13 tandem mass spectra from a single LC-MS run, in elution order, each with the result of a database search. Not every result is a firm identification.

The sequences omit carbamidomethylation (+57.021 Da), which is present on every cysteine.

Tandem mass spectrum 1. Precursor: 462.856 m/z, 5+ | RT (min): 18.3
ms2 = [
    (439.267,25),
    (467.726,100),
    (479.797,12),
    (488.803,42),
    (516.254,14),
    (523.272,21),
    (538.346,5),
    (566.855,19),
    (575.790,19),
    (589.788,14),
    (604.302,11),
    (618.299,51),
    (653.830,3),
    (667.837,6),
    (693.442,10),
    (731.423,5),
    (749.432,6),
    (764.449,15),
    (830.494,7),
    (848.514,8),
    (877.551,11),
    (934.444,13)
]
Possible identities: {"AGTRHPQEGPFGVVINRPLHK": "90%"}
Mods: none
Intensity explained: 81%
Cleavages seen: 8 of 20
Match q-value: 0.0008
Peaks accounted for: [(439.267, "y7^2"), (467.726, "b9^2"), (488.803, "y8^2"), (516.254, "b10^2"), (523.272, "b5"), (538.346, "y9^2"), (566.855, "y10^2"), (589.788, "b11^2"), (618.299, "b12^2"), (667.837, "b13^2"), (764.449, "y6"), (877.551, "y7"), (934.444, "b9")]

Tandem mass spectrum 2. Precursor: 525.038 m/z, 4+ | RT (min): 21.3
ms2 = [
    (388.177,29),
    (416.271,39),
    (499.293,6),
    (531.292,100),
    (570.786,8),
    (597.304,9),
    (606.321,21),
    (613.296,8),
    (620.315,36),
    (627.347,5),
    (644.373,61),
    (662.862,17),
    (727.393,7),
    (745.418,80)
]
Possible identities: {"GSKDPQQDKVGVITIDQLR": "90%"}
Mods: none
Intensity explained: 82%
Cleavages seen: 7 of 18
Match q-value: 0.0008
Peaks accounted for: [(388.177, "b4"), (499.293, "y9-NH3^2"), (531.292, "y4"), (570.786, "b11^2"), (597.304, "int(PQQDK)"), (613.296, "b6"), (620.315, "b12^2"), (627.347, "y5-NH3"), (644.373, "y5"), (727.393, "b14^2"), (745.418, "y6")]

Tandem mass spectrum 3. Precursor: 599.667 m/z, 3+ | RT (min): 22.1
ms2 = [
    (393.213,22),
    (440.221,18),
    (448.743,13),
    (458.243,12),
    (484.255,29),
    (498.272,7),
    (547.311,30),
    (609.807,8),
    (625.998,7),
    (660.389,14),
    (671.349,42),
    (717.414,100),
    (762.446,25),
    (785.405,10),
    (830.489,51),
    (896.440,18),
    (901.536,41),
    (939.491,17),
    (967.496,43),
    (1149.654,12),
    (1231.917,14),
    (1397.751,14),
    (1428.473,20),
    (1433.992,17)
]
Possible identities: {"SGELRQPQALGISAELK": "90%"}
Mods: none
Intensity explained: 67%
Cleavages seen: 7 of 16
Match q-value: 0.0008
Peaks accounted for: [(440.221, "b8-NH3^2"), (484.255, "b9^2"), (547.311, "y5"), (660.389, "y6"), (671.349, "b6"), (717.414, "y7"), (762.446, "y14^2"), (830.489, "y8"), (901.536, "y9"), (967.496, "b9")]

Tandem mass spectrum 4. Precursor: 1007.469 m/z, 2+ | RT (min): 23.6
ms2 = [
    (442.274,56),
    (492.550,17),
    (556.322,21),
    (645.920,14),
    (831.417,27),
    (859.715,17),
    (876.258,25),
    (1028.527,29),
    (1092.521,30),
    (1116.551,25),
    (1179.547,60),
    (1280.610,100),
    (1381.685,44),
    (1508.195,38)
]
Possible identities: {"LFEDQTTSNFM[+15.9949]QNPGIR": "90%"}
Mods: oxidation on M11
Intensity explained: 64%
Cleavages seen: 6 of 16
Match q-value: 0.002
Peaks accounted for: [(442.274, "y4"), (556.322, "y5"), (831.417, "y7"), (1028.527, "y9-CH4SO"), (1092.521, "y9"), (1179.547, "y10"), (1280.610, "y11")]

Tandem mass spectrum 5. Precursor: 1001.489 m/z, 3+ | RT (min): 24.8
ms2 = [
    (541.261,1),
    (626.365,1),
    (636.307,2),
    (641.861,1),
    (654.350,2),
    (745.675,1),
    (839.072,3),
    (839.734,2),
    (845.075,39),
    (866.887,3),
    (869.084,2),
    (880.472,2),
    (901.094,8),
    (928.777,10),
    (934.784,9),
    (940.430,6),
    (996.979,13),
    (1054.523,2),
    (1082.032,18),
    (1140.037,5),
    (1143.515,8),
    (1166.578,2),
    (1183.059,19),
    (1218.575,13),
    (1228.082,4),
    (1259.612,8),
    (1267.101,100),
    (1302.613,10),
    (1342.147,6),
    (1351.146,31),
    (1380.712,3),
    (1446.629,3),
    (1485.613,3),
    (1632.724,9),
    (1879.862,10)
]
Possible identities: {"ISTPAPASDGLLFTEQDRPNGQACLDTK": "90%"}
Mods: only the fixed ones
Intensity explained: 73%
Cleavages seen: 12 of 27
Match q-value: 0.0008
Peaks accounted for: [(541.261, "int(PASDGL)"), (636.307, "y5"), (866.887, "y15^2"), (901.094, "y25^3"), (934.784, "y26^3"), (940.430, "y16^2"), (996.979, "y17^2"), (1082.032, "y19^2"), (1140.037, "b22-NH3^2"), (1183.059, "y21^2"), (1218.575, "y22^2"), (1259.612, "y11"), (1267.101, "y23^2"), (1302.613, "y24^2"), (1342.147, "y25-H2O^2"), (1351.146, "y25^2"), (1879.862, "y16")]

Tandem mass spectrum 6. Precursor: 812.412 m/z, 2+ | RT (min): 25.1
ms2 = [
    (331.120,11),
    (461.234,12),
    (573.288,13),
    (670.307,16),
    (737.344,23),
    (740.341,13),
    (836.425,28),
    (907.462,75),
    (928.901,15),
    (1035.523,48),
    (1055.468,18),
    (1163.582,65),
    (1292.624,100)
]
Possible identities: {"FAIEQQAVNEATFR": "90%"}
Mods: none
Intensity explained: 78%
Cleavages seen: 5 of 13
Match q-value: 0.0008
Peaks accounted for: [(461.234, "b4"), (573.288, "y10-H2O^2"), (836.425, "y7"), (907.462, "y8"), (1035.523, "y9"), (1163.582, "y10"), (1292.624, "y11")]

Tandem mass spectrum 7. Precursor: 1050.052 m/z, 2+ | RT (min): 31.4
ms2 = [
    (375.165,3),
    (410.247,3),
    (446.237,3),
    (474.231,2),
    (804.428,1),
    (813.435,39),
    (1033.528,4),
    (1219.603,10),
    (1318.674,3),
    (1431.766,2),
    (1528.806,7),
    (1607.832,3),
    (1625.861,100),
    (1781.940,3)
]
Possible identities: {"AM[+15.9949]VGVPPLVWSQTLEAAASR": "90%"}
Mods: oxidation on M2
Intensity explained: 97%
Cleavages seen: 8 of 19
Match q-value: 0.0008
Peaks accounted for: [(375.165, "b4"), (474.231, "b5"), (804.428, "y15-H2O^2"), (813.435, "y15^2"), (1033.528, "y10"), (1219.603, "y11"), (1318.674, "y12"), (1431.766, "y13"), (1528.806, "y14"), (1607.832, "b15-NH3"), (1625.861, "y15"), (1781.940, "y17")]

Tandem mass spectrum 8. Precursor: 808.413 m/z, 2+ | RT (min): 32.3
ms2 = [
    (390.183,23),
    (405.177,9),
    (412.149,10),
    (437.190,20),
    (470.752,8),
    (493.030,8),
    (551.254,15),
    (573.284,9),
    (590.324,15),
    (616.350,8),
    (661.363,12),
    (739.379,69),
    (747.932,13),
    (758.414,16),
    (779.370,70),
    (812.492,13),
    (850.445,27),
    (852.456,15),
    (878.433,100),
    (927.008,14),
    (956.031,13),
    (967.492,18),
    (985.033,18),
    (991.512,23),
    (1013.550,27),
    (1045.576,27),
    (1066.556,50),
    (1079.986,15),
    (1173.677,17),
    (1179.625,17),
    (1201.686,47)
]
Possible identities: {"SWYIVDLPGYGFAK": "90%"}
Mods: none
Intensity explained: 27%
Cleavages seen: 5 of 13
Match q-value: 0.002
Peaks accounted for: [(437.190, "b3"), (590.324, "y11^2"), (739.379, "y7"), (852.456, "y8"), (967.492, "y9"), (1066.556, "y10"), (1179.625, "y11")]

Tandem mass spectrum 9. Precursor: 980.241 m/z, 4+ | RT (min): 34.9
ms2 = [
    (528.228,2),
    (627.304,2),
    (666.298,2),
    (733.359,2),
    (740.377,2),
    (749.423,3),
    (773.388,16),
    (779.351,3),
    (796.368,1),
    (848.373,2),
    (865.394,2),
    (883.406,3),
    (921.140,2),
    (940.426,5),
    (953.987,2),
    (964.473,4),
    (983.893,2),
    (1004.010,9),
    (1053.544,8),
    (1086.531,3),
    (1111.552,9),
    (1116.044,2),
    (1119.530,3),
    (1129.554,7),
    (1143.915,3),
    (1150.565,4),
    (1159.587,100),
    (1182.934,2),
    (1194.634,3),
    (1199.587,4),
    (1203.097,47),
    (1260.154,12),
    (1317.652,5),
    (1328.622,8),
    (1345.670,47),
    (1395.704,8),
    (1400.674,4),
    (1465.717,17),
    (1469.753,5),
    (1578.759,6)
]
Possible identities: {"AVENGPDLSVFVGDLSPDVTDVLLHETFSDRYPSVK": "90%"}
Mods: none
Intensity explained: 81%
Cleavages seen: 13 of 35
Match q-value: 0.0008
Peaks accounted for: [(528.228, "int(PDVTD)"), (733.359, "y12^2"), (749.423, "y6"), (773.388, "y20^3"), (779.351, "b8-NH3"), (796.368, "b8"), (865.394, "b9-H2O"), (883.406, "b9"), (964.473, "b10-H2O"), (1004.010, "y17^2"), (1053.544, "y18^2"), (1111.552, "b11-H2O"), (1129.554, "b11"), (1150.565, "y20-H2O^2"), (1159.587, "y20^2"), (1199.587, "y10"), (1203.097, "y21^2"), (1328.622, "y11"), (1345.670, "y24^2"), (1400.674, "b14"), (1465.717, "y12")]

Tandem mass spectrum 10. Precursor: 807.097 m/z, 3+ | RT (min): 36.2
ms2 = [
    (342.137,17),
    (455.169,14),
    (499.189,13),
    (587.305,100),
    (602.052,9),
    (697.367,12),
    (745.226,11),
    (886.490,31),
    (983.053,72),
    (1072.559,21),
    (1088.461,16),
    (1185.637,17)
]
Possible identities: {"FFCPIVNLDKLWSLVPEDVK": "90%"}
Mods: only the fixed ones
Intensity explained: 77%
Cleavages seen: 5 of 19
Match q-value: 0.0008
Peaks accounted for: [(455.169, "b3"), (587.305, "y5"), (886.490, "y8"), (983.053, "y17^2"), (1072.559, "y9"), (1185.637, "y10")]

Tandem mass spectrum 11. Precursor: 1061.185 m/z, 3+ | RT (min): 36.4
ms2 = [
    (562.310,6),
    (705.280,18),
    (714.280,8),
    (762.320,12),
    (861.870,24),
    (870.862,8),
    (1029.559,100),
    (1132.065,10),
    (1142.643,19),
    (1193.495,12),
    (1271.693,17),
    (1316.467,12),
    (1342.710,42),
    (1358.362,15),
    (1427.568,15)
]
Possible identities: {"NDDEDAKEEFFSLVTVAEIPAEGLSGLGTK": "60%", "other": "40%"}
Peaks accounted for: [(562.310, "y6"), (705.280, "b12-H2O^2"), (714.280, "b12^2"), (762.320, "b13-NH3^2"), (861.870, "b15-H2O^2"), (1029.559, "y11"), (1142.643, "y12"), (1271.693, "y13"), (1342.710, "y14"), (1427.568, "b12")]

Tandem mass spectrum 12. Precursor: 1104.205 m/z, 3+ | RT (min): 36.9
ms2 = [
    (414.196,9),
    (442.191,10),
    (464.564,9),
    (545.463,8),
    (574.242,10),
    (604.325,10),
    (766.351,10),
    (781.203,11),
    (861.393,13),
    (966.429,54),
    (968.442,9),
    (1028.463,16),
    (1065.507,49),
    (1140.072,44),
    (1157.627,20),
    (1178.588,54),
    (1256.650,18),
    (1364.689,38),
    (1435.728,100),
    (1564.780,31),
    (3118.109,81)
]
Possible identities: no reliable match

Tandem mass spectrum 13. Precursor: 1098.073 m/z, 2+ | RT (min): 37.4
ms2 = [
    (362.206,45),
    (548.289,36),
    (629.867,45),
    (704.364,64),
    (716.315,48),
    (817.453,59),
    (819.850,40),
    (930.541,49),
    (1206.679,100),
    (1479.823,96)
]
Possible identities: {"SDVDGELTTAYLLLGVWSQK": "90%"}
Mods: none
Intensity explained: 85%
Cleavages seen: 7 of 19
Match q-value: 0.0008
Peaks accounted for: [(362.206, "y3"), (548.289, "y4"), (704.364, "y6"), (716.315, "b7"), (817.453, "y7"), (930.541, "y8"), (1206.679, "y10"), (1479.823, "y13")]

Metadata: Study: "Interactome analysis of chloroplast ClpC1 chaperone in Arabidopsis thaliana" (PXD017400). The sample was taken from Arabidopsis thaliana. Experimental condition: material: rosette leaf, StrepTactin affinity eluate. The proteins underwent trypsin digestion. The data come from Q Exactive.